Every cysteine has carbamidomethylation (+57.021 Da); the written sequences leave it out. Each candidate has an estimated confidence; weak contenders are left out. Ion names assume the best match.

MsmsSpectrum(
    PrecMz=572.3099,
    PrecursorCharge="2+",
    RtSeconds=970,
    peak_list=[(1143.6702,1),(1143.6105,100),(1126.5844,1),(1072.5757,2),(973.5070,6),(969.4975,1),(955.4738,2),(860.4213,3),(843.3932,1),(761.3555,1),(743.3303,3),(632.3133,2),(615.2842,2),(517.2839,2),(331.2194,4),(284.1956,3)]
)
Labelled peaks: y2 +RR at 331.22 | y4 +AD at 517.28 | y5 +D at 632.31 | y6 +E at 761.36 | y7 +V at 860.42 | y8 +L at 973.51 | y9 +V at 1072.58 | b3 +AVL at 284.20 | b9 at 969.50 | y5-NH3 at 615.28 | y7-NH3 at 843.39 | precursor at 1143.61
Proposed sequence: AVLVEDADRR
ID confidence: confident, 99%
Modified residues: none; Formula: C47H82N16O17; Calculated mass: 1142.6044 Da; Matched intensity: 94%; Bonds covered: 8 of 9; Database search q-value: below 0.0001

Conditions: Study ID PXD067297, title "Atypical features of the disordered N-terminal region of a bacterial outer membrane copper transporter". The sample comes from Caulobacter vibrioides NA1000. Proteolytic enzyme: trypsin. MS/MS acquired on timsTOF Pro.